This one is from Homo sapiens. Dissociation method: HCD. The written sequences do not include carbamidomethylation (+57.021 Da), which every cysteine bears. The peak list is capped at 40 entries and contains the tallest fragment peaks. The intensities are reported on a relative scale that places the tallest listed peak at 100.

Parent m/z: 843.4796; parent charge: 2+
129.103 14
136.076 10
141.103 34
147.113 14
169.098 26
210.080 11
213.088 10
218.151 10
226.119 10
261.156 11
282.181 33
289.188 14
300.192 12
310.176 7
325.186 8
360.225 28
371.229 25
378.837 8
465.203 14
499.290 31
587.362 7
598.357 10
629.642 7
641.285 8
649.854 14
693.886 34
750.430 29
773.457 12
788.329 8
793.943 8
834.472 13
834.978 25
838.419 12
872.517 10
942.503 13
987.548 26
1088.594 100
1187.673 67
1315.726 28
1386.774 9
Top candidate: VSLAQVTDVDKAVAAAK (very strong)
Modified residues: none
Elemental formula: C73H128N20O25
Calculated monoisotopic mass: 1684.9359 Da
Precursor mass error: +5.2 ppm
Intensity explained: 77%
Protein: Cytosolic 10-formyltetrahydrofolate dehydrogenase (ALDH1L1, O75891)
Protein positions: 453-469
Species: Homo sapiens
Order taken from the database: D10-V13
Fragment ions:
- 147.11: y1
- 218.15: y2
- 289.19: y3
- 360.23: y4
- 773.46: y8
- 872.52: y9
- 987.55: y10
- 1088.59: y11
- 1187.67: y12
- 1315.73: y13
- 1386.77: y14
- 693.89: y14²⁺
- 750.43: y15²⁺
- 793.94: y16²⁺
- 300.19: b3
- 371.23: b4
- 499.29: b5
- 598.36: b6
- 129.10: y1-H2O
- 649.85: y13-NH3²⁺
- 169.10: b2-H2O
- 282.18: b3-H2O
- 834.47: parent-H2O²⁺
- 834.98: parent-H2O²⁺+i